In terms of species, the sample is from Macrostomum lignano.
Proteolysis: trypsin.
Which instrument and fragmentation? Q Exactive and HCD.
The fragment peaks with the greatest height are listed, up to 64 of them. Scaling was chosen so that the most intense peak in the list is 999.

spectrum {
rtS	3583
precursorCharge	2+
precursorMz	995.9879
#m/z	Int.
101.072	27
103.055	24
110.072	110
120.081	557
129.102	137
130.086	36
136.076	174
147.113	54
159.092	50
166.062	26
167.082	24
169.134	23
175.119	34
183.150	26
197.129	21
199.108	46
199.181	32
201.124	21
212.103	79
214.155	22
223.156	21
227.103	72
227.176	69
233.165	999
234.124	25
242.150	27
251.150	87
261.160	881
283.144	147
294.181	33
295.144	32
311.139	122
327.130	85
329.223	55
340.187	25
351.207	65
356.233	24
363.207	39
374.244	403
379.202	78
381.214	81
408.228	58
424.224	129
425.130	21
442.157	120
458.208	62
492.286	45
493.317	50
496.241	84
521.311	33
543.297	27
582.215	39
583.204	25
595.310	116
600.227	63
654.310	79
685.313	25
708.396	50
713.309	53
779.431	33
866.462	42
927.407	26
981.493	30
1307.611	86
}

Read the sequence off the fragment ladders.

The 2+ precursor at m/z 995.9879 corresponds to a neutral mass of 1989.961 Da.

y ladder (C-terminus first), start = water + proton (19.018):
y1 147.113: +128.095 = K
y2 294.181: +147.068 = F
y3 381.214: +87.033 = S
y4 496.241: +115.027 = D
y5 595.310: +99.069 = V
y6 708.396: +113.086 = L/I
y7 779.431: +71.035 = A
y8 866.462: +87.031 = S
y9 981.493: +115.031 = D
y 1307.611: +326.118 = possibly Y + Y
From the final y ion to the full peptide (MH+): 683.36 = an unread stretch

Series: b; read from: N-terminus; start: a proton (1.007):
b2 261.160: +260.153 = a gap that may be F + L/I (this step gives no order)
b3 374.244: +113.084 = L/I
b4 521.311: +147.067 = F

Joining the ladders at b 521.311 and y 1307.611: 163.05 = Y

The steps fix [gap 260.153]LFY[gap 326.118]DSALVDSFK, where a mass stands for residues that they leave open. L is written for L/I.

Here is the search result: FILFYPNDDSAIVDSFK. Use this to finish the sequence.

260.153 Da is FI, whose residues add up to 260.152.
326.118 Da is PND, whose residues add up to 326.123.
Calculated mass 1989.972 Da; observed 1989.961 Da.

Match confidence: highly likely
Interpreted peaks: 120.081 -> imm. F, 129.102 -> y1-H2O, 130.086 -> y1-NH3, 136.076 -> imm. Y, 147.113 -> y1, 199.181 -> int. IL-CO, 212.103 -> int. PN, 227.176 -> int. IL, 233.165 -> a2, 261.160 -> b2, 283.144 -> int. FY-CO, 294.181 -> y2, 311.139 -> int. FY, 327.130 -> int. PND, 356.233 -> b3-H2O, 363.207 -> y3-H2O, 374.244 -> b3, 381.214 -> y3, 424.224 -> int. LFY, 442.157 -> int. PNDD, 493.317 -> a4, 496.241 -> y4, 521.311 -> b4, 595.310 -> y5, 600.227 -> int. PNDDSA, 654.310 -> y12++, 708.396 -> y6, 779.431 -> y7, 866.462 -> y8, 981.493 -> y9, 1307.611 -> y12